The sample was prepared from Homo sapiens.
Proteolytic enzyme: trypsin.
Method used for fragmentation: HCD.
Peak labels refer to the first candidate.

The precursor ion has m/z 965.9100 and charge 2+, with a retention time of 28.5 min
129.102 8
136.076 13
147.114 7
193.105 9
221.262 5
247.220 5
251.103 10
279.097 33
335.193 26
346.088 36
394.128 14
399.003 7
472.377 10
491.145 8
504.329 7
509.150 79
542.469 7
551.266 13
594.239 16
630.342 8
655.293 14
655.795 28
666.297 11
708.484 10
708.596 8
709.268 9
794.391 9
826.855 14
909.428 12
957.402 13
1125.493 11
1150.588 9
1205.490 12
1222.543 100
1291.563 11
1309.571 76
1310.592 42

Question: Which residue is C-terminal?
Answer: Lysine [K].

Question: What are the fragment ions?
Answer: 129.102 y_1-H2O | 136.076 immonium Y | 147.114 y_1 | 251.103 a_2 | 279.097 b_2 | 335.193 y_3 | 346.088 internal-DDD | 394.128 b_3 | 491.145 b_4-H2O | 509.150 b_4 | 551.266 y_5 | 655.293 y_12 2+ | 666.297 y_6 | 709.268 b_6 | 794.391 y_7 | 826.855 y_15 2+ | 909.428 y_8 | 957.402 prec-NH3 2+ | 1125.493 y_10 | 1222.543 y_11 | 1291.563 y_12-H2O | 1309.571 y_12

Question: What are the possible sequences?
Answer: YDDDISPSEDKDTDSTK [99%]